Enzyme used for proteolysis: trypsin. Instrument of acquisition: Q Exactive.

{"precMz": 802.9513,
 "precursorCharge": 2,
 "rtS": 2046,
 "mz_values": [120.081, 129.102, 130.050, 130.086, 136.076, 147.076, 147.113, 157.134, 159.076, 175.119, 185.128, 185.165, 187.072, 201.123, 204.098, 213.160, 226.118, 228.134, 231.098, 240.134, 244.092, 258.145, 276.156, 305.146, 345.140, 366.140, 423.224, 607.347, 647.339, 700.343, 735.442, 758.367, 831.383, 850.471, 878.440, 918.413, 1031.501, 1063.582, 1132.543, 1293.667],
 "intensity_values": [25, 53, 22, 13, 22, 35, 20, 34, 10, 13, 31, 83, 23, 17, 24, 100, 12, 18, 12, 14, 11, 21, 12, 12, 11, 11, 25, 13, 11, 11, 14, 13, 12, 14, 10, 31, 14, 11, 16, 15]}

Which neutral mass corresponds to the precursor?
First m/z − 1.00728, then × 2: 1603.888 Da.

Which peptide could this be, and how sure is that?
VLVTENVDKAIFEK, near certain

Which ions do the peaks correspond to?
147.11 [y1] | 276.16 [y2] | 423.22 [y3] | 607.35 [y5] | 735.44 [y6] | 850.47 [y7] | 1063.58 [y9] | 1293.67 [y11] | 647.34 [y11++] | 213.16 [b2] | 129.10 [y1-H2O] | 130.09 [y1-NH3] | 258.15 [y2-H2O] | 185.17 [a2] | 157.13 [int. AI-CO] | 185.13 [int. AI] | 201.12 [int. VT] | 231.10 [int. TE] | 244.09 [int. EN] | 345.14 [int. TEN] | 120.08 [imm(F)]

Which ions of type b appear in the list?
b2.